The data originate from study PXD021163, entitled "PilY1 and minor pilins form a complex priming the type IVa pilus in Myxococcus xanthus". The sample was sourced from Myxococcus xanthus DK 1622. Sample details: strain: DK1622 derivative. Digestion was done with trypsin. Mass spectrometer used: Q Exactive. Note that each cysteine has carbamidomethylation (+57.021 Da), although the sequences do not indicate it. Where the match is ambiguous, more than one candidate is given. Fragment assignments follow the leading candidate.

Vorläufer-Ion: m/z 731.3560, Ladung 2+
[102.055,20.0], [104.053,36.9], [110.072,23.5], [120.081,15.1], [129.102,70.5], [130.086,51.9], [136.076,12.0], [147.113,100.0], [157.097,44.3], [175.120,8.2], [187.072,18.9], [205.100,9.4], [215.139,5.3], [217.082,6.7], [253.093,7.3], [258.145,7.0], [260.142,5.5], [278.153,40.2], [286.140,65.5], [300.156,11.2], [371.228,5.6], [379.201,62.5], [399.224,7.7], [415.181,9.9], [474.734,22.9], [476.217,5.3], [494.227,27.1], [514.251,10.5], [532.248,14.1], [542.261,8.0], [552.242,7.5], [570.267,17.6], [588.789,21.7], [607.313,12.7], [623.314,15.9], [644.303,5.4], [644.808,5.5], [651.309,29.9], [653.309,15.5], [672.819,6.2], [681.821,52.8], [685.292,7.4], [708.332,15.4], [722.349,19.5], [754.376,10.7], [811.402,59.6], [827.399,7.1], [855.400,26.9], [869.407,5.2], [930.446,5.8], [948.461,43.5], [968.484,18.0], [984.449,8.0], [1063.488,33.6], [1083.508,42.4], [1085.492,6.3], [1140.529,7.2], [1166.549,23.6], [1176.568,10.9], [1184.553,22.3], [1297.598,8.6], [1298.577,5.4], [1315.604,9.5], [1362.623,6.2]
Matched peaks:
y1 +K	147.11
y2 +M	278.15
y3 +T	379.20
y4 +D	494.23
y5 +I	607.31
y6 +F	754.38
y7 +G	811.40
y8 +H	948.46
y8++	474.73
y9 +D	1063.49
y9++	532.25
y10 +L	1176.57
y10++	588.79
y11++ +E	653.31
y12++ +G	681.82
b2 +VG	157.10
b3 +E	286.14
b4 +L	399.22
b5 +D	514.25
b6 +H	651.31
b7 +G	708.33
b8 +F	855.40
b9 +I	968.48
b10 +D	1083.51
b10++	542.26
b11 +T	1184.55
b12 +M	1315.60
y1-NH3	130.09
y2-H2O	260.14
y4-H2O	476.22
y8-H2O	930.45
y11-H2O++	644.30
y12-H2O++	672.82
b11-H2O	1166.55
b12-H2O	1297.60
a2	129.10
a3	258.15
a4	371.23
a6	623.31
a8	827.40
precursor-H2O++	722.35
int. GE	187.07
int. DT	217.08
int. DH	253.09
int. GEL	300.16
int. GELD	415.18
immonium E	102.06
immonium M	104.05
immonium H	110.07
immonium F	120.08
y11-H2O++ isotope	644.81
Rank 1: VGELDHGFIDTMK - 99%
Mods: none
Molecular formula: C64H100N16O21S
Calculated monoisotopic mass: 1460.6970 Da
Error: +0.3 ppm
Explained intensity: 92%
Bonds covered: 12 of 12
Observed mass: 1460.697 Da
Stretches of unproven order: none